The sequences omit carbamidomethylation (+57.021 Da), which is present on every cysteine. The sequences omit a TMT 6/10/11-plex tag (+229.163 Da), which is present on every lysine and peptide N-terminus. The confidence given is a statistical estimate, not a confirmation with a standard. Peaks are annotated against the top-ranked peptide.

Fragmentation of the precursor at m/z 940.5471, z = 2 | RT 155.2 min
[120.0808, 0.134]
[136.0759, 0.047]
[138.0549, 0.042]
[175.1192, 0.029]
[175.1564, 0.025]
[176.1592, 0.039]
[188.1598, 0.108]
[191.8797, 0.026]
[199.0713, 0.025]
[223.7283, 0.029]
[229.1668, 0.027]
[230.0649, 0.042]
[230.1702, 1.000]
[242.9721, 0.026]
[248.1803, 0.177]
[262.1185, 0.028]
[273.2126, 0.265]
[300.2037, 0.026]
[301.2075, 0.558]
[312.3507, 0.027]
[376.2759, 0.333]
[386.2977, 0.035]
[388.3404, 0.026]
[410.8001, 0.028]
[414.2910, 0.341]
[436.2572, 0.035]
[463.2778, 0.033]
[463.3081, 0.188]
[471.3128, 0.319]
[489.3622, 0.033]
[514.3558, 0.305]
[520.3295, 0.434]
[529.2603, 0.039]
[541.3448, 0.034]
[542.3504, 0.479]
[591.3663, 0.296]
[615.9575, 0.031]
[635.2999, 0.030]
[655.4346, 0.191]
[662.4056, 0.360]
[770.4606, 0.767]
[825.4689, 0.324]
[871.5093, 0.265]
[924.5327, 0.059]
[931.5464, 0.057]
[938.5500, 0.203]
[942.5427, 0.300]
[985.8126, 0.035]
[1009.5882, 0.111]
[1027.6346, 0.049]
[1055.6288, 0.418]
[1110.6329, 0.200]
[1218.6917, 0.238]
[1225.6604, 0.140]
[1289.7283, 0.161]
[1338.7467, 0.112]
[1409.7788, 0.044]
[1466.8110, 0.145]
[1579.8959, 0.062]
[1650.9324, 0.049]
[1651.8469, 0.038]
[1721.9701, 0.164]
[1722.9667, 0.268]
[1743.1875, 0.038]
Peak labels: 376.2759: y1 +K; 463.3081: y2 +S; 520.3295: y3 +G; 591.3663: y4 +A; 662.4056: y5 +A; 825.4689: y6 +Y; 938.5500: y7 +L; 1009.5882: y8 +A; 1110.6329: y9 +T; 1225.6604: y10 +D; 1338.7467: y11 +L; 1409.7788: y12 +A; 1466.8110: y13 +G; 1579.8959: y14 +L; 301.2075: b1 +A; 414.2910: b2 +L; 471.3128: b3 +G; 542.3504: b4 +A; 655.4346: b5 +L; 770.4606: b6 +D; 871.5093: b7 +T; 942.5427: b8 +A; 1055.6288: b9 +L; 1218.6917: b10 +Y; 1289.7283: b11 +A; 924.5327: b8-H2O; 273.2126: a1; 386.2977: a2; 514.3558: a4; 1027.6346: a9; 931.5464: precursor-H2O^2; 136.0759: immonium Y; 230.1702: tag ion
Interpretation: ALGALDTALYAAGSK 0.99
Molecular formula: C79[13C]8H144N18[15N]2O25
Calculated monoisotopic mass: 1879.0821 Da
Intensity explained: 84%
Bonds covered: 14 of 14
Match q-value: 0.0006
Observed mass: 1879.080 Da
Peptide ends: one end was not made by the enzyme
Order not shown by the fragments: none

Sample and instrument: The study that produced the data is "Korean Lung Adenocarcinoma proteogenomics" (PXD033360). Organism of origin: Homo sapiens. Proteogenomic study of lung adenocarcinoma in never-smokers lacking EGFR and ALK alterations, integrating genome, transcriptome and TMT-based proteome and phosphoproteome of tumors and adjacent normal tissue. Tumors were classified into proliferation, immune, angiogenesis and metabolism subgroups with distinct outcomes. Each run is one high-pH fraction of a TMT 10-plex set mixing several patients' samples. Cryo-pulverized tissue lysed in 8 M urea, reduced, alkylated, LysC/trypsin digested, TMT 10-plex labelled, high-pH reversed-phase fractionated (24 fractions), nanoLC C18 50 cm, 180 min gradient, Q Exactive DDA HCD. Conditions of this sample: material: lung tissue; clinical group: never-smoker lung adenocarcinoma without EGFR or ALK alteration; extract: tryptic peptides, high-pH reversed-phase fraction, global proteome; fraction: 12. Proteins were cut into peptides with trypsin. Mass spectrometer: Q Exactive. Fragmentation method: HCD.